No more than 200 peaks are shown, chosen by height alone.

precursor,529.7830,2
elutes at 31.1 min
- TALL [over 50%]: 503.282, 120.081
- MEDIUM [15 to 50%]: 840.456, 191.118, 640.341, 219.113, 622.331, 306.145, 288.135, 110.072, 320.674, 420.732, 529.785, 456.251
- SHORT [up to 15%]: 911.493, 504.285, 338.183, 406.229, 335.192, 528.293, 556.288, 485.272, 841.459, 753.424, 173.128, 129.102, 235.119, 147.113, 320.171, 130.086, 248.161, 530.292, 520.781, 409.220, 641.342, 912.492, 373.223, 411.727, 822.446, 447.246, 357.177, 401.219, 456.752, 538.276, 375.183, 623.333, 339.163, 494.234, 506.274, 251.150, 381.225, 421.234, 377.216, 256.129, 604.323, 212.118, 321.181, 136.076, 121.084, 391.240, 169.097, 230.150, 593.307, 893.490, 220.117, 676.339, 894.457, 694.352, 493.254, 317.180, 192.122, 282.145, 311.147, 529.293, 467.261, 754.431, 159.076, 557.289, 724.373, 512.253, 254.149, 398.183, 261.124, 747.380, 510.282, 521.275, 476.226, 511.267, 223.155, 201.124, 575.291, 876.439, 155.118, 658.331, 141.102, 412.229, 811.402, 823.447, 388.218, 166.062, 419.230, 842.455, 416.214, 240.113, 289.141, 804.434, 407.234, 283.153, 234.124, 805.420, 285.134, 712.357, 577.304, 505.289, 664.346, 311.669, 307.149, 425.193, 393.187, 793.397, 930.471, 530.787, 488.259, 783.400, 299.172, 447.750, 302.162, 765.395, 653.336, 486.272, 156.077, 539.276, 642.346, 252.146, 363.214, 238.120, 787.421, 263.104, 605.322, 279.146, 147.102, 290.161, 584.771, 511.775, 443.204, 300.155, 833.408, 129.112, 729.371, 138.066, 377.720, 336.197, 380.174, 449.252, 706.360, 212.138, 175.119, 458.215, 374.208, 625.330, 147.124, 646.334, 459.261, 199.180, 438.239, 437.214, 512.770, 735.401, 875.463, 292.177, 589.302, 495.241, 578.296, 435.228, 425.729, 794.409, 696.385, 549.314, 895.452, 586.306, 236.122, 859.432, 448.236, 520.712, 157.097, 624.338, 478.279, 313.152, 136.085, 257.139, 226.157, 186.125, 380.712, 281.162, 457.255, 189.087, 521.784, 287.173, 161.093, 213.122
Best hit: FASIHPASTK (almost certain)
PTMs: none
Molecular formula: C48H75N13O14
Observed mass: 1057.551 Da
Stretches of unproven order: none
Peak annotations: Imm-H = 110.072; Imm-F = 120.081; Imm-F isotope = 121.084; y1-H2O = 129.102; y1-NH3 = 130.086; internal-PA-CO = 141.102; y1 = 147.113; internal-AS = 159.076; internal-ST-CO = 161.093; internal-PA = 169.097; internal-SI-CO = 173.128; internal-ST = 189.087; a2 = 191.118; a2 isotope = 192.122; internal-SI = 201.124; b2 = 219.113; b2 isotope = 220.117; internal-IH-CO = 223.155; y2-H2O = 230.150; internal-HP = 235.119; internal-HP isotope = 236.122; internal-PAS-H2O = 238.120; y2 = 248.161; internal-IH = 251.150; y5++ = 252.146; internal-PAS = 256.129; b3-H2O = 288.135; b3-H2O isotope = 289.141; b3 = 306.145; b3 isotope = 307.149; y6-H2O++ = 311.669; y3-H2O = 317.180; internal-SIH-H2O = 320.171; y6++ = 320.674; y3 = 335.192; y3 isotope = 336.197; internal-SIH = 338.183; internal-PAST = 357.177; y7++ = 377.216; y7++ isotope = 377.720; y4-H2O = 388.218; internal-HPAS = 393.187; b4-H2O = 401.219; y4 = 406.229; y4 isotope = 407.234; internal-ASIH = 409.220; y8-H2O++ = 411.727; y8-H2O++ isotope = 412.229; b4 = 419.230; y8++ = 420.732; y8++ isotope = 421.234; y9-H2O++ = 447.246; y9-H2O++ isotope = 447.750; y9++ = 456.251; y9++ isotope = 456.752; y9++ 2nd isotope = 457.255; y5-H2O = 485.272; y5-H2O isotope = 486.272; y5 = 503.282; y5 isotope = 504.285; y5 2nd isotope = 505.289; precursor-H2O++ = 520.781; precursor-NH3++ = 521.275; a5 = 528.293; a5 isotope = 529.293; precursor++ = 529.785; precursor++ isotope = 530.292; b5-H2O = 538.276; b5-H2O isotope = 539.276; b5 = 556.288; b5 isotope = 557.289; y6-H2O = 622.331; y6-H2O isotope = 623.333; y6-H2O 2nd isotope = 624.338; y6 = 640.341; y6 isotope = 641.342; y6 2nd isotope = 642.346; b6 = 653.336; a7 = 696.385; b7-H2O = 706.360; b7 = 724.373; y7 = 753.424; y7 isotope = 754.431; b8-H2O = 793.397; b8 = 811.402; y8-H2O = 822.446; y8-H2O isotope = 823.447; y8 = 840.456; y8 isotope = 841.459; y8 2nd isotope = 842.455; y9-H2O = 893.490; y9 = 911.493; y9 isotope = 912.492

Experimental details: Taxon: Homo sapiens. Fragmentation = HCD.